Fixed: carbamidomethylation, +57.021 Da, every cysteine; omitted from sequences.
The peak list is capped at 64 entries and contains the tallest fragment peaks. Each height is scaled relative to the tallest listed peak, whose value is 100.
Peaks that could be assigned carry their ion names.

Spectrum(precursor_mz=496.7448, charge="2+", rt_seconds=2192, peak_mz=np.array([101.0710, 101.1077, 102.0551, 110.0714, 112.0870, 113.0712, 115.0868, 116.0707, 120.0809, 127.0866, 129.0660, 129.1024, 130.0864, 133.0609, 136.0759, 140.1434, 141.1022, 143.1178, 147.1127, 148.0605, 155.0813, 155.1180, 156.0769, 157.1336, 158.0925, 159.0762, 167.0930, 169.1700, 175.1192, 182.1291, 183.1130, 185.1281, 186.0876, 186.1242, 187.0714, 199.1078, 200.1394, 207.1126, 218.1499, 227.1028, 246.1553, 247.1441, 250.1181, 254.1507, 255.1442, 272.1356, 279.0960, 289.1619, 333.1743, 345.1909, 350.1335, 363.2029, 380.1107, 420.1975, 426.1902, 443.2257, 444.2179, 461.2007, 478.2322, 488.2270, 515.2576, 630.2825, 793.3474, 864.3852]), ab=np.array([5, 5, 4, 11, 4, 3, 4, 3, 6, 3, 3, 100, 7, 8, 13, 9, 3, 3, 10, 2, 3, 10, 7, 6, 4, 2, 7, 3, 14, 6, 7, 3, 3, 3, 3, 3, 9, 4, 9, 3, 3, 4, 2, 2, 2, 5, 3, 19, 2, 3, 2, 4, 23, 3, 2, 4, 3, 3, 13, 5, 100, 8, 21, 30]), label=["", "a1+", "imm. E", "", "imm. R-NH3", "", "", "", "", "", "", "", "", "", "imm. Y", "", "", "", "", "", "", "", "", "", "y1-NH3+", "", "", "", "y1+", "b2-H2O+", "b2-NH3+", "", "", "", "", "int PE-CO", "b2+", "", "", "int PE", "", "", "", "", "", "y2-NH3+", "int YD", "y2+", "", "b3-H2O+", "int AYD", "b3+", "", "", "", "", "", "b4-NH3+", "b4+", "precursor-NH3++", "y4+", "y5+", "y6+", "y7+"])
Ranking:
- KAYDPENR (0.99)
PTMs: none
Calculated monoisotopic mass: 991.4723 Da
Explained intensity: 50%
Bonds covered: 6 of 7
Source protein: Desmocollin-3 (DSC3, Q14574)
Location: 494-501
Taxon: Homo sapiens
Neutral mass: 991.475 Da
Order taken from the database: P5-E6

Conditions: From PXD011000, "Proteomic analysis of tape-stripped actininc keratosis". This one is from Homo sapiens. Sample details: material: skin stratum corneum (tape strip); clinical group: actinic keratosis lesion. Proteolysis: trypsin. Spectra from Q Exactive, fragmentation method HCD.